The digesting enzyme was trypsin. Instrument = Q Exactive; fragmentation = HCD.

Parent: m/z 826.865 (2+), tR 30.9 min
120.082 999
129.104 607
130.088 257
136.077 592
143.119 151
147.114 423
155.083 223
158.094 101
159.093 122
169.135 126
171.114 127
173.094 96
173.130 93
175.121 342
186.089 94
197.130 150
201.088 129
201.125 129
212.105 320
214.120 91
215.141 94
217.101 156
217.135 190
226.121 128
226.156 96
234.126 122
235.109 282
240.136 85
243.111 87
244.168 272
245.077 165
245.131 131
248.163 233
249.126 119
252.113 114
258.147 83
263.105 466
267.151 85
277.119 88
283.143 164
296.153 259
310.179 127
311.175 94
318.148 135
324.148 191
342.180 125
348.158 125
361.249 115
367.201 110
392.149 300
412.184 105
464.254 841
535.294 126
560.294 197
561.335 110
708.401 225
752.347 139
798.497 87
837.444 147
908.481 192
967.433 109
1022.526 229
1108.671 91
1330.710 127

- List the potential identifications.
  {"FDEFFSQGC(+57.02)APGYK": "99%"}

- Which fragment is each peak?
  147.114 y_1+
310.179 y_2+
367.201 y_3+
464.254 y_4+
535.294 y_5+
752.347 y_7+
967.433 y_9+
263.105 b_2+
392.149 b_3+
129.104 y_1-H2O+
130.088 y_1-NH3+
235.109 a_2+
226.121 internal APG
318.148 internal PGY
120.082 imm F
136.077 imm Y

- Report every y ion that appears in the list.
  y1, y2, y3, y4, y5, y7 and y9.

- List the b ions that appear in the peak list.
  b2 and b3.

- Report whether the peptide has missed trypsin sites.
  Missed sites: 0.

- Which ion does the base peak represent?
  Ion imm F is the peak at m/z 120.082: the immonium ion of phenylalanine.